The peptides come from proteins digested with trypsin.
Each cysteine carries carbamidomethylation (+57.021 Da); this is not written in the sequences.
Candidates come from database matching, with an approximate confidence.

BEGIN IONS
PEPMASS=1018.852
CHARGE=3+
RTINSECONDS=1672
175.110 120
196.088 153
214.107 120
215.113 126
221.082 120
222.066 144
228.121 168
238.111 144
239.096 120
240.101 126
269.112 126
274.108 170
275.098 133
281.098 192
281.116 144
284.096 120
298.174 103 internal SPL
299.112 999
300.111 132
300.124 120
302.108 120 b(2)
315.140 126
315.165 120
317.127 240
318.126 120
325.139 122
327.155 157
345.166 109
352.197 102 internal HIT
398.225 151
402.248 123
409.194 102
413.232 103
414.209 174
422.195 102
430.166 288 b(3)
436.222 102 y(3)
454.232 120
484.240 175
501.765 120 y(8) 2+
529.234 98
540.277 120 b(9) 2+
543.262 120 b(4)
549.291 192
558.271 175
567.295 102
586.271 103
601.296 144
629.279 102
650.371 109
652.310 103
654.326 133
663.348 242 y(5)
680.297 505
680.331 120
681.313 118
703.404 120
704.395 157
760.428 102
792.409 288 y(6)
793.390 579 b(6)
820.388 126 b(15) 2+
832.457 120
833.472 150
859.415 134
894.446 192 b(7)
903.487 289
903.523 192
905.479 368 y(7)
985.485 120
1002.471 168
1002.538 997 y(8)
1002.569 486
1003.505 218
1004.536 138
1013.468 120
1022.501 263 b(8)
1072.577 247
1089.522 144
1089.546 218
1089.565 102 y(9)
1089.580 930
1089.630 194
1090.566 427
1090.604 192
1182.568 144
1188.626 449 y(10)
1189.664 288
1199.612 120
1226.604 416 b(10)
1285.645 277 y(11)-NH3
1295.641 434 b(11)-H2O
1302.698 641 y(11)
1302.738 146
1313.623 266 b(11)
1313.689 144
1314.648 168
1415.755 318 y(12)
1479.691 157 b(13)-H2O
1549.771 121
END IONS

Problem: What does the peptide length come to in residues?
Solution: It has 27 residues.

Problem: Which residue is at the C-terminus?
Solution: Arginine, R.

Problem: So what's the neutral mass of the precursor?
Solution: (m/z − 1.00728) × 3 = 3053.534 Da.

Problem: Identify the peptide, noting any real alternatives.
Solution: DWQLHITQGFSPSAALNVSPLENLNFR (confident)

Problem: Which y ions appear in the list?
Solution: y3, y5, y6, y7, y8, y9, y10, y11 and y12.

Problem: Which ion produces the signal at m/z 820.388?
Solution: That peak, m/z 820.388, is b(15) 2+: the first 15 residues (DWQLHITQGFSPSAA), charge 2+.

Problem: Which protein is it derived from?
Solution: TonB-dependent receptor (DD751_05230, A0A496H4W5, Helicobacter pylori), residues 529 to 555; number of other genes with the same peptide: 21.

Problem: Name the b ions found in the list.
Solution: b2, b3, b4, b6, b7, b8, b9, b10, b11 and b15.